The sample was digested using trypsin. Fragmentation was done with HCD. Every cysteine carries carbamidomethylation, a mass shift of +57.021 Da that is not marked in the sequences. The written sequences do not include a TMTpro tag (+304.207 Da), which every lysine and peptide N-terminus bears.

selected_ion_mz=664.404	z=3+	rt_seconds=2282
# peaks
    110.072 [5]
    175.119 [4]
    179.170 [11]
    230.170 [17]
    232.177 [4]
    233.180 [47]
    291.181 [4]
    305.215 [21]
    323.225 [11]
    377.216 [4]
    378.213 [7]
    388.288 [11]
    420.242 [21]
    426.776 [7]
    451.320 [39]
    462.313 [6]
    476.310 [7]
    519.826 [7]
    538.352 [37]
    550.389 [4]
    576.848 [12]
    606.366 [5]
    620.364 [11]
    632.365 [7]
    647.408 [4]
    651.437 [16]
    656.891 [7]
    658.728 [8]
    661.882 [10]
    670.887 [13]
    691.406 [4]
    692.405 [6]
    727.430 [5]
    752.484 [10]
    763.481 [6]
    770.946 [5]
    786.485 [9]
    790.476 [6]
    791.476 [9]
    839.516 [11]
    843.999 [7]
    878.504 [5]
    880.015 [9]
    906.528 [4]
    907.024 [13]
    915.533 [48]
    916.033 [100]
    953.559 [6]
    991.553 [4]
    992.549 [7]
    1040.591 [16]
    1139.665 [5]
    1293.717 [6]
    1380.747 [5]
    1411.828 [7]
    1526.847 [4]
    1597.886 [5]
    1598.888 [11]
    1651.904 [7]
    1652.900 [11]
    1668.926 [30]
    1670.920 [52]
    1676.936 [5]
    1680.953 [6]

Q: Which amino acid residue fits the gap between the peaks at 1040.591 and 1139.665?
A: A residue mass of 99.068, that of valine (V), matches the observed gap of 99.074.

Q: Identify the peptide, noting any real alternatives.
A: DKVSNSTLSK, secure

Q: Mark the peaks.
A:
y1+: 451.320
y2+: 538.352
b1+: 420.242
tag ion: 305.215
y7+: 1040.591
y3+: 651.437
b7++: 670.887
b5++: 576.848
b6++: 620.364
y5+: 839.516
y4+: 752.484
b7-H2O++: 661.882
y9++: 786.485
prec-NH3+++: 658.728
b3++: 476.310
b2++: 426.776
b4++: 519.826
y6+: 953.559
b9++: 770.946
b8++: 727.430
y8+: 1139.665

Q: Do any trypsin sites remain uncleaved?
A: 1; cleavage was missed after K2.

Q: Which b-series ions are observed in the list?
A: b1, b2, b3, b4, b5, b6, b7, b8 and b9.